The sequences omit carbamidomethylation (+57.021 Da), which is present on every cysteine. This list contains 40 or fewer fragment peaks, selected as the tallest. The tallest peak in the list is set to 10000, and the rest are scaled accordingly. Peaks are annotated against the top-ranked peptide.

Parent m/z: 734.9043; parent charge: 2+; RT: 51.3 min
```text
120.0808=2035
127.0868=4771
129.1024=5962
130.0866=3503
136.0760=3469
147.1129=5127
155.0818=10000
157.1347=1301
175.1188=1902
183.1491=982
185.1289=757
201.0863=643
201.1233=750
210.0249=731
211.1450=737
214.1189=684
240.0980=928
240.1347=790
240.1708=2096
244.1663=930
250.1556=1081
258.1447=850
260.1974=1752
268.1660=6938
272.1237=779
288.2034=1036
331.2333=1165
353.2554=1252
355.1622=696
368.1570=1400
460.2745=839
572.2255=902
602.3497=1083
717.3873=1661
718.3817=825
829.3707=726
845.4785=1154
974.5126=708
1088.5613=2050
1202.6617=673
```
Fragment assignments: y1 (147.11) | y2 (260.20) | y3 (331.23) | y4 (460.27) | y6 (602.35) | y7 (717.39) | y8 (845.48) | y9 (974.51) | y10 (1088.56) | b2 (155.08) | b3 (268.17) | y1-H2O (129.10) | y1-NH3 (130.09) | b3-H2O (250.16) | a2 (127.09) | a3 (240.17) | AL-CO internal (157.13) | PL-CO internal (183.15) | AL internal (185.13) | AE internal (201.09) | PL internal (211.15) | EK-H2O internal (240.13) | EK internal (258.14) | AAE internal (272.12)
Proposed peptide: GPLINEKDAAEALK
How sure: 99%
Molecular formula: C64H109N17O22; Calculated mass: 1467.7933 Da; Precursor mass error: +0.5 ppm; Explained intensity: 75%; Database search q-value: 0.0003; Protein: Glycerate dehydrogenase (hprA, Q73M93); Residues: 242-255; Order taken from the database: G1-P2

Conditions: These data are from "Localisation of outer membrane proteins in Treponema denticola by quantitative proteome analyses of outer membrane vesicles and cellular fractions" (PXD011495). The sample was sourced from Treponema denticola ATCC 35405. Recorded for this sample: strain: ATCC 35405. The proteins were cleaved with trypsin. The instrument was Q Exactive, and the fragmentation method was HCD.